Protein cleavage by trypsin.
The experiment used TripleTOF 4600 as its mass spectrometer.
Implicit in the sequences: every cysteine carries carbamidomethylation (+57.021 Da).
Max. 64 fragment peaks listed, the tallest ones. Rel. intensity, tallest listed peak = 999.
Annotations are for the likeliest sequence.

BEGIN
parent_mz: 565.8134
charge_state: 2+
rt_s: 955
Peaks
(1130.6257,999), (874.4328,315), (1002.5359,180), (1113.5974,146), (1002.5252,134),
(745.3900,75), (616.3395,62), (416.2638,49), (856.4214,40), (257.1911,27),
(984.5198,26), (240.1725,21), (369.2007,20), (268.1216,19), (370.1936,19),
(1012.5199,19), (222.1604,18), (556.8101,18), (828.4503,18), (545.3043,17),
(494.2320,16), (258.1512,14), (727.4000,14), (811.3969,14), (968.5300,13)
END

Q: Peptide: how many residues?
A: It contains 9 residues.

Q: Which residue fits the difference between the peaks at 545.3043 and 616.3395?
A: Peak-to-peak difference 71.0352; matches alanine (A), residue mass 71.0371.

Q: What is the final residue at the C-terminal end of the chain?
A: Arginine, written R.

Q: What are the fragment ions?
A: 416.2638 y3, 545.3043 y4, 616.3395 y5, 745.3900 y6, 874.4328 y7, 1002.5252 y8, 828.4503 b7, 856.4214 y7-H2O, 984.5198 y8-H2O, 240.1725 b2-NH3, 556.8101 precursor-H2O^2, 1130.6257 precursor

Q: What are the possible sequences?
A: KKEEAELQR 0.99

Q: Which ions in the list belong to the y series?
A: y3, y4, y5, y6, y7 and y8.

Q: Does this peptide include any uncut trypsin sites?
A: It contains 2, located after K1 and K2.

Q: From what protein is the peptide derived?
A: Inner centromere protein A (incenp-a, O13024), residues 508 to 516 (not unique: other genes encoding it, 6).